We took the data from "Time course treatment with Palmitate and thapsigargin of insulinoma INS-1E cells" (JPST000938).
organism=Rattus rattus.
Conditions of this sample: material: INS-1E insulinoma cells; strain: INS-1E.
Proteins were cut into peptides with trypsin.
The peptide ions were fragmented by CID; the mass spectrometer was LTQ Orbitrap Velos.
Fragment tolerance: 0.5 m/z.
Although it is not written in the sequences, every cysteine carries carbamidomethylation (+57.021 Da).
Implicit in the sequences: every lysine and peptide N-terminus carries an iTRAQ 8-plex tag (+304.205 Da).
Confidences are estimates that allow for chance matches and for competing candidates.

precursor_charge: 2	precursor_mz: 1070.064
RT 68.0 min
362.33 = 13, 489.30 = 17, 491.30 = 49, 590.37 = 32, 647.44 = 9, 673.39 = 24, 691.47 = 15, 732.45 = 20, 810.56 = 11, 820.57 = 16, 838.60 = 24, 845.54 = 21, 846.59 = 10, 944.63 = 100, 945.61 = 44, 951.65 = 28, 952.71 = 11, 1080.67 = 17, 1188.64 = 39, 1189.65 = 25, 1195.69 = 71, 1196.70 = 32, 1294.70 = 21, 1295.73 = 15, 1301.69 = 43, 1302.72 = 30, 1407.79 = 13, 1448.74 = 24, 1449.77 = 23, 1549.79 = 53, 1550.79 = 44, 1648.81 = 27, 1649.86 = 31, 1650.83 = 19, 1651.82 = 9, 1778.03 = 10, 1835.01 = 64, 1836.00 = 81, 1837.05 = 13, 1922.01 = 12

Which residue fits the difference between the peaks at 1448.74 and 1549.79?
Between the peaks lies a gap of 101.05, matching threonine (T), for which the residue mass is 101.05.

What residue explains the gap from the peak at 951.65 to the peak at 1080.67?
Peak-to-peak difference 129.02; matches glutamate (E), residue mass 129.04.

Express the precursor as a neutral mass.
First m/z − 1.00728, then × 2: 2138.113 Da.

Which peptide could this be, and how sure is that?
GEVTFLEDVLNEVQSR (secure, 99%)

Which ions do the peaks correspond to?
ion	m/z
y4	489.30
y6	732.45
y7	845.54
y8	944.63
y10	1188.64
y11	1301.69
y12	1448.74
y13	1549.79
y14	1648.81
y15	1778.03
b1	362.33
b2	491.30
b3	590.37
b4	691.47
b5	838.60
b6	951.65
b7	1080.67
b8	1195.69
b9	1294.70
b10	1407.79
b4-H2O	673.39
b5-H2O	820.57
a5	810.56
y7 13C	846.59
y8 13C	945.61
b6 13C	952.71
y10 13C	1189.65
b8 13C	1196.70
b9 13C	1295.73
y11 13C	1302.72
y12 13C	1449.77
y13 13C	1550.79
y14 13C	1649.86